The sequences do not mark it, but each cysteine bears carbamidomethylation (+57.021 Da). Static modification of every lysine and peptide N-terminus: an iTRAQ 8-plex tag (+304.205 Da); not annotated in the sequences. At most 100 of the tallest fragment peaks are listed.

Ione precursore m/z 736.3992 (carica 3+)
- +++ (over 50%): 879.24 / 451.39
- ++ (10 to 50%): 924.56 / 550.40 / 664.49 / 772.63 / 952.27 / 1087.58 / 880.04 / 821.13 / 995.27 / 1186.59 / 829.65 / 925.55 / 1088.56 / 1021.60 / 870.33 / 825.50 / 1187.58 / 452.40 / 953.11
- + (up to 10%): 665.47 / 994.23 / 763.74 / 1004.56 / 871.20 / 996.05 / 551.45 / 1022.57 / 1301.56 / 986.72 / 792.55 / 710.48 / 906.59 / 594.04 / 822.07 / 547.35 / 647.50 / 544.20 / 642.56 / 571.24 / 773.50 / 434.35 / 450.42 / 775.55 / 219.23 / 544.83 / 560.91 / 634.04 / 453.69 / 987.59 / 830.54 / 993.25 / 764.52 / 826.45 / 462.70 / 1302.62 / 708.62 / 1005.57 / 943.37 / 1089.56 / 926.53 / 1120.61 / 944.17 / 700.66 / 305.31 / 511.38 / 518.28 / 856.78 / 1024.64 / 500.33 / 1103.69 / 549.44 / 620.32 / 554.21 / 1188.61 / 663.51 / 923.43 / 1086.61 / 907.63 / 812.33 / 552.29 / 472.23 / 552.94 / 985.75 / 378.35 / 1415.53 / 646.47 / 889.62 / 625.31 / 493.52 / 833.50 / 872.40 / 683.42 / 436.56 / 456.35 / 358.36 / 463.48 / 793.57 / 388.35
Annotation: 451.39 [y1 +K] | 550.40 [y2 +V] | 664.49 [y3 +N] | 792.55 [y4 +Q] | 906.59 [y5 +N] | 1021.60 [y6 +D] | 511.38 [y6++] | 1120.61 [y7 +V] | 560.91 [y7++] | 547.35 [b2 +EL] | 710.48 [b3 +Y] | 825.50 [b4 +D] | 924.56 [b5 +V] | 1087.58 [b6 +Y] | 1186.59 [b7 +V] | 772.63 [b10++ +DNQ] | 829.65 [b11++ +N] | 879.24 [b12++ +V] | 646.47 [y3-H2O] | 775.55 [y4-NH3] | 1004.56 [y6-NH3] | 1103.69 [y7-NH3] | 452.40 [y1 M+1] | 551.45 [y2 M+1] | 665.47 [y3 M+1] | 793.57 [y4 M+1] | 826.45 [b4 M+1] | 907.63 [y5 M+1] | 925.55 [b5 M+1] | 1005.57 [y6-NH3 M+1] | 1022.57 [y6 M+1] | 1088.56 [b6 M+1] | 1187.58 [b7 M+1]
Candidate: ELYDVYVDNQNVK (confidence 0.99)
Modifications: only the fixed ones
Molecular formula: C85[13C]14H155N23[15N]2O31
Theoretical neutral mass: 2206.1731 Da
Precursor error: +1.2 ppm
Cleavages seen: 11 of 12
Observed mass: 2206.176 Da

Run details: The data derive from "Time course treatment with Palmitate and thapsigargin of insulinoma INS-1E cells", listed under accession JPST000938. The origin of the sample is Rattus rattus. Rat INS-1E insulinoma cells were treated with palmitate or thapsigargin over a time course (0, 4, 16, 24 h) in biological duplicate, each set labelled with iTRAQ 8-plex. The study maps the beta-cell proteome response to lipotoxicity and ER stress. Recorded for this sample: material: INS-1E insulinoma cells; strain: INS-1E. The digestion used trypsin. Instrument: LTQ Orbitrap Velos (fragmentation by CID). Fragment masses are of low resolution, good to about 0.5 m/z.